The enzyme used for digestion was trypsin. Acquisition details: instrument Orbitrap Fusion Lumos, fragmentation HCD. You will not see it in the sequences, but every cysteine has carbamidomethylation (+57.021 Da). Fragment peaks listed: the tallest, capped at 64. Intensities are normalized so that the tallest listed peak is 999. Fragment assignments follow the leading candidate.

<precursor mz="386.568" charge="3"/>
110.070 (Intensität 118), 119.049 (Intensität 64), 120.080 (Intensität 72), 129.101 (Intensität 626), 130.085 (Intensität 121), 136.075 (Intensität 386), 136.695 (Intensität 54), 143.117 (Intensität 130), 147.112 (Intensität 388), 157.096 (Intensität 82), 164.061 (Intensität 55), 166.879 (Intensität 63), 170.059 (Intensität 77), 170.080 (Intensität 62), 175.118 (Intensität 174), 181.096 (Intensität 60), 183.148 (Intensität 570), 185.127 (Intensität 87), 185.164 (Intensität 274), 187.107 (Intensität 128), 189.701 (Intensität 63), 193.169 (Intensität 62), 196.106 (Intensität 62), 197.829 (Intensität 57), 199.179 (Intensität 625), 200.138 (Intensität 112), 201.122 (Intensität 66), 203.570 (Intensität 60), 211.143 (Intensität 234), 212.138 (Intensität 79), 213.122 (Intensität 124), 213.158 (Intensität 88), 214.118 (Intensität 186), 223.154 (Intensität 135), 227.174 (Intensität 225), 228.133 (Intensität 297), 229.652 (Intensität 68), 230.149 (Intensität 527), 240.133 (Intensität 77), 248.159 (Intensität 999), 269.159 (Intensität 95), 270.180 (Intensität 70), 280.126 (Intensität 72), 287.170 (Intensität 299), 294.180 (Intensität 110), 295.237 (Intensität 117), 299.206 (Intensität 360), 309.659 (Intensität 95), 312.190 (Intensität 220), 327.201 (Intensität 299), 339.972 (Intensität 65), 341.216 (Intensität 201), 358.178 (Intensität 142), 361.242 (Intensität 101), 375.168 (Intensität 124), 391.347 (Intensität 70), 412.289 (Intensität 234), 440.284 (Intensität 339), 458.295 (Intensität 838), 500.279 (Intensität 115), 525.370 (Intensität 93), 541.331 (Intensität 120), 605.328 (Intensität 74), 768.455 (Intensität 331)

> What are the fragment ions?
{"y1-H2O": 129.101, "y1-NH3": 130.085, "y1": 147.112, "a2": 199.179, "int VGG": 214.118, "b2": 227.174, "int GGI": 228.133, "y4^2": 229.652, "y2-H2O": 230.149, "y2": 248.159, "int IVG": 270.180, "int PIT-H2O": 294.180, "int PIT": 312.190, "int IVGG": 327.201, "int IM[+15.9949]P": 358.178, "y3": 361.242, "int GGIM[+15.9949]": 375.168, "a5": 412.289, "b5": 440.284, "y4": 458.295, "y5-CH4SO": 541.331, "y5": 605.328, "y8-CH4SO": 768.455}

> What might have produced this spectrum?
{"IIVGGIM[+15.9949]PITK": "99%"}

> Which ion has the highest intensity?
m/z 248.159 is y2: the last 2 residues (TK), charge 1+.

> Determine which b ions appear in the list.
b2 and b5.

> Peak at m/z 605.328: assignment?
m/z 605.328 is labelled y5, which refers to the last 5 residues (MPITK), charge 1+.